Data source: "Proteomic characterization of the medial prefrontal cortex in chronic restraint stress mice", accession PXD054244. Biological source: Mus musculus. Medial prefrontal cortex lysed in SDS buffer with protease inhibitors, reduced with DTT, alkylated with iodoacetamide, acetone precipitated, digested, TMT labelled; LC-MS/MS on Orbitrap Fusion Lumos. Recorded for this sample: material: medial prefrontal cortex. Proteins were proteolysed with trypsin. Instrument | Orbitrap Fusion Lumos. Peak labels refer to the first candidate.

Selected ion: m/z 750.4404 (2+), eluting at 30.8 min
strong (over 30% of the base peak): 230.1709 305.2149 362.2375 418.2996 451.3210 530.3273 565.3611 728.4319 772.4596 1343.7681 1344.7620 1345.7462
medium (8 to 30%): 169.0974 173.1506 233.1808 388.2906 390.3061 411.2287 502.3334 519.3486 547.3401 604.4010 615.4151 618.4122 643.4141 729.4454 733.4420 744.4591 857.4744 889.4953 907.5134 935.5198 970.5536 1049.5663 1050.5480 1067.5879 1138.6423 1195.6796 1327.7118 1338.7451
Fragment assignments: 451.3210 y1 | 565.3611 y2 | 728.4319 y3 | 857.4744 y4 | 970.5536 y5 | 1138.6423 y7 | 362.2375 b1 | 530.3273 b3 | 643.4141 b4 | 772.4596 b5 | 935.5198 b6 | 1049.5663 b7 | 502.3334 a3 | 615.4151 a4 | 744.4591 a5 | 169.0974 internal-PA | 411.2287 internal-PALE | 305.2149 tag ion
Putative IDs:
1) [TMTpro]-GPALEYNK[TMTpro] 0.99
Modified residues: a TMTpro tag on the N-terminus and a TMTpro tag on K8
Calculated monoisotopic mass: 1498.8641 Da
Cleavages seen: 6 of 7
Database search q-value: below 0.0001
Stretches of unproven order: P2-A3